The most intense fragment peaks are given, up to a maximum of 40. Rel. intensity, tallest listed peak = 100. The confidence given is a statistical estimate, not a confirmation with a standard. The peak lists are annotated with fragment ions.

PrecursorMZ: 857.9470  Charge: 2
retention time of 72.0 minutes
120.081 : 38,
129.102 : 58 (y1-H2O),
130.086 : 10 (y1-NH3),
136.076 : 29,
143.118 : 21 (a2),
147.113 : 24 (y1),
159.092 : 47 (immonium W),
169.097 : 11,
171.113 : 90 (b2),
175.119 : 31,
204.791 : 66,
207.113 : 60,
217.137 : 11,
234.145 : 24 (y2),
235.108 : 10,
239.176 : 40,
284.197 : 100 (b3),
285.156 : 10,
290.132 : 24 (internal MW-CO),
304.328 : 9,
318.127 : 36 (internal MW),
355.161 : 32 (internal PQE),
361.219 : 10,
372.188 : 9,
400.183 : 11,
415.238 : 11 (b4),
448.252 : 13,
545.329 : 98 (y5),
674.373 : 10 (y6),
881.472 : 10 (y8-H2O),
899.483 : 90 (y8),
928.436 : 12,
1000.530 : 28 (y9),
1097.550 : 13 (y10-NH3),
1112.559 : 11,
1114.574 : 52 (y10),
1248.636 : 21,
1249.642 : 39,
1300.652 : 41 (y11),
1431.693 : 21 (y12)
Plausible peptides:
#1 VAIMWNTPQEPTLSK (confidence 0.99)
Formula: C77H123N19O23S
Calculated mass: 1713.8760 Da
Measured neutral mass: 1713.879 Da
Order not shown by the fragments: V1-A2, P8-Q9, P11-L13

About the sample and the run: Protease: trypsin. Source instrument: Q Exactive.